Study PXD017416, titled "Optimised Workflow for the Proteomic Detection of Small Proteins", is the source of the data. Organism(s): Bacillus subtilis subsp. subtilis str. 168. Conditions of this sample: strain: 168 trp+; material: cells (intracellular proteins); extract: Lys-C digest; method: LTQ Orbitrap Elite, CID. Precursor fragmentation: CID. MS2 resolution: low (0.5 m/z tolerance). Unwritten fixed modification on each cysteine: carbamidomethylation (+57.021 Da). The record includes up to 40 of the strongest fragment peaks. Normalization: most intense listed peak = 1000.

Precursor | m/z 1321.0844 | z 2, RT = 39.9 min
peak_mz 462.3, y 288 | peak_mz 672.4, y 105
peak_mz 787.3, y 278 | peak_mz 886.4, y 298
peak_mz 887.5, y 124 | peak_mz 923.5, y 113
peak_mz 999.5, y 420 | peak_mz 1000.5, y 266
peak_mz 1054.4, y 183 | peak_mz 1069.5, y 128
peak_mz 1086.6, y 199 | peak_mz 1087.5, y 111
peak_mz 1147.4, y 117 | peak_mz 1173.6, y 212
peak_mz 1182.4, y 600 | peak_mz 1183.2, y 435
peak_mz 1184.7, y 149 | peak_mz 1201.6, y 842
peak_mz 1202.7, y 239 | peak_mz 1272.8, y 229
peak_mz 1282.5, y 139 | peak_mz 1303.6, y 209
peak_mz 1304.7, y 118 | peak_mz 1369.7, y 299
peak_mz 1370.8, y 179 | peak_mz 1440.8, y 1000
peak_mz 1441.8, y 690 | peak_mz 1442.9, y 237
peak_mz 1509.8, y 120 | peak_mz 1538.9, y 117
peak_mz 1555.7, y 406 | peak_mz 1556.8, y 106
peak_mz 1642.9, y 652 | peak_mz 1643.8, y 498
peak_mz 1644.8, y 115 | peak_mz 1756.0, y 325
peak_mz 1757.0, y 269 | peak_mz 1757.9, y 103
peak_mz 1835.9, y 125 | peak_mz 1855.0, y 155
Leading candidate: YDAANHDVISN[+0.9840]ASCTTNCLAPFAK, 98%
Molecular formula: C111H169N31O40S2; Calculated mass: 2640.1585 Da; Mass error: -1.6 ppm; Intensity explained: 85%; Bonds covered: 12 of 23; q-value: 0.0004; From protein: Glyceraldehyde-3-phosphate dehydrogenase 1 (gapA, P09124); Species: Bacillus subtilis; Measured neutral mass: 2640.154 Da; Residues the ladder does not order: Y1-D2, A3-N5, C14-N17, C18-A20, P21-K24
Fragment assignments:
peak_mz 462.3, y 288, label y4 | peak_mz 672.4, y 105, label b6
peak_mz 787.3, y 278, label b7 | peak_mz 886.4, y 298, label b8
peak_mz 887.5, y 124, label b8 isotope | peak_mz 923.5, y 113, label unknown
peak_mz 999.5, y 420, label b9 | peak_mz 1000.5, y 266, label b9 isotope
peak_mz 1054.4, y 183, label y19(2+) | peak_mz 1069.5, y 128, label b10-NH3
peak_mz 1086.6, y 199, label b10 | peak_mz 1087.5, y 111, label b10 isotope
peak_mz 1147.4, y 117, label unknown | peak_mz 1173.6, y 212, label a11
peak_mz 1182.4, y 600, label y22(2+) | peak_mz 1183.2, y 435, label unknown
peak_mz 1184.7, y 149, label b11-NH3 | peak_mz 1201.6, y 842, label b11
peak_mz 1202.7, y 239, label b11 isotope | peak_mz 1272.8, y 229, label b12
peak_mz 1282.5, y 139, label y11 | peak_mz 1303.6, y 209, label unknown
peak_mz 1304.7, y 118, label unknown | peak_mz 1369.7, y 299, label y12
peak_mz 1370.8, y 179, label y12 isotope | peak_mz 1440.8, y 1000, label y13
peak_mz 1441.8, y 690, label y13 isotope | peak_mz 1442.9, y 237, label unknown
peak_mz 1509.8, y 120, label unknown | peak_mz 1538.9, y 117, label unknown
peak_mz 1555.7, y 406, label y14 | peak_mz 1556.8, y 106, label y14 isotope
peak_mz 1642.9, y 652, label y15 | peak_mz 1643.8, y 498, label y15 isotope
peak_mz 1644.8, y 115, label unknown | peak_mz 1756.0, y 325, label y16
peak_mz 1757.0, y 269, label y16 isotope | peak_mz 1757.9, y 103, label unknown
peak_mz 1835.9, y 125, label b17 | peak_mz 1855.0, y 155, label y17